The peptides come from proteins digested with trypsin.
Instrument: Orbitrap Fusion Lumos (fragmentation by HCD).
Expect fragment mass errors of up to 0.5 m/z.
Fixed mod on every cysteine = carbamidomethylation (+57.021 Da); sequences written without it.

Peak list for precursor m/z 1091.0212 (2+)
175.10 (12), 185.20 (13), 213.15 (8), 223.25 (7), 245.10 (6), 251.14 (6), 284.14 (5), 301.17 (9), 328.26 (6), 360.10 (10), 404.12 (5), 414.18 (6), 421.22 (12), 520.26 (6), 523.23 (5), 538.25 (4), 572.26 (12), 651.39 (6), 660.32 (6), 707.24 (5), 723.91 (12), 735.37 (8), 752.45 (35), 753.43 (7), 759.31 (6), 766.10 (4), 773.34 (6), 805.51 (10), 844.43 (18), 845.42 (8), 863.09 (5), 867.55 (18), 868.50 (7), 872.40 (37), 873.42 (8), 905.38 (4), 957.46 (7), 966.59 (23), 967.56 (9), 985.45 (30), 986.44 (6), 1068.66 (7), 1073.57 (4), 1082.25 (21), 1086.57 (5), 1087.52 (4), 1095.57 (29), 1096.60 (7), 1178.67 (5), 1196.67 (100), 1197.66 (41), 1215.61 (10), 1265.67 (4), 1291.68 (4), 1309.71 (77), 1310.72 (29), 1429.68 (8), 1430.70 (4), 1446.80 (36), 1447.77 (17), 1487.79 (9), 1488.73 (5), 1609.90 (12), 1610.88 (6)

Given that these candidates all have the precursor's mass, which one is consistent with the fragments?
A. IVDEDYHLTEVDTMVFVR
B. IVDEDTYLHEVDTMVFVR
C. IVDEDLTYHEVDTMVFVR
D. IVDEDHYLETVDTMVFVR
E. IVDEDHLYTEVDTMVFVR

The peptide is IVDEDYHLTEVDTMVFVR (A). Matched b and y fragment ions: 25 for A, 19 for B, 19 for C, 20 for D and 20 for E.

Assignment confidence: strong, 90%
Annotated peaks: y1 (175.10), a2 (185.20), b2 (213.15), b3 (328.26), y3 (421.22), y4 (520.26), b5 (572.26), y5 (651.39), a6 (707.24), y12++ (723.91), b6 (735.37), y6 (752.45), y6 isotope (753.43), y13++ (805.51), a7 (844.43), y14++ (863.09), y7 (867.55), y7 isotope (868.50), b7 (872.40), b7 isotope (873.42), a8 (957.46), y8 (966.59), b8 (985.45), b8 isotope (986.44), b9-H2O (1068.66), precursor-H2O++ (1082.25), b9 (1086.57), b9 isotope (1087.52), y9 (1095.57), y9 isotope (1096.60), y10-H2O (1178.67), y10 (1196.67), y10 isotope (1197.66), b10 (1215.61), y11-H2O (1291.68), y11 (1309.71), y11 isotope (1310.72), b12 (1429.68), b12 isotope (1430.70), y12 (1446.80), y12 isotope (1447.77), y13 (1609.90), y13 isotope (1610.88)